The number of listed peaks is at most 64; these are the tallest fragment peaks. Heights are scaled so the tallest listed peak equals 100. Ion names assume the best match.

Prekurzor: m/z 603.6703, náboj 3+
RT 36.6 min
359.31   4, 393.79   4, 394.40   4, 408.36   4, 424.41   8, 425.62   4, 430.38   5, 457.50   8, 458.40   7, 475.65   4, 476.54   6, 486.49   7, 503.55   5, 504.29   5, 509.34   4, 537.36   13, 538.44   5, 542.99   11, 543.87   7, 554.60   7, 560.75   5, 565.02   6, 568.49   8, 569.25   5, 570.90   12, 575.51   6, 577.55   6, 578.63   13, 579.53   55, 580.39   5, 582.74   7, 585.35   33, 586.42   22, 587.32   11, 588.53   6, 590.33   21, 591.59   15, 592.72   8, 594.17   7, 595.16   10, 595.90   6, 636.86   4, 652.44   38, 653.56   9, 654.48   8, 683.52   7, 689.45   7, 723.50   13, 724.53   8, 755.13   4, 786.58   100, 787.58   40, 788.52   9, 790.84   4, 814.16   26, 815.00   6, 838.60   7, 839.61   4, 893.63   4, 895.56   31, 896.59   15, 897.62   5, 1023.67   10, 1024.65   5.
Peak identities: 424.41 b4; 537.36 b5; 538.44 b5 13C; 579.53 y10^2; 590.33 y5; 636.86 y11^2; 652.44 b6; 653.56 b6 13C; 689.45 y6; 723.50 b7; 724.53 b7 13C; 786.58 y7; 787.58 y7 13C; 895.56 b8; 896.59 b8 13C; 1023.67 b9; 1024.65 b9 13C
Proposed peptides:
- RAPVIDAD(cam)KPVSSQLR (prob. 0.85)
- RAPVIDADK(cam)PVSSQLR (prob. 0.05)
The fragments leave the site open.
Modifications: carbamidomethylation on D8
Molecular formula: C77H133N25O25
Theoretical neutral mass: 1807.9904 Da
Mass error: -0.8 ppm
Explained intensity: 51%
Bonds covered: 8 of 15
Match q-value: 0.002
Species: Mus musculus
Order taken from the database: R1-V4, S12-R16

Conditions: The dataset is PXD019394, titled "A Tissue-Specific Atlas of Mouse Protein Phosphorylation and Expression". The sample originates from Mus musculus. Sample conditions: run type: fraction series; material: brain; extract: whole proteome, in-gel tryptic digest; fraction: 1. Peptides were produced with trypsin as the protease. The instrument was LTQ Orbitrap, and the fragmentation method was CID. Fragment tolerance: 0.5 m/z.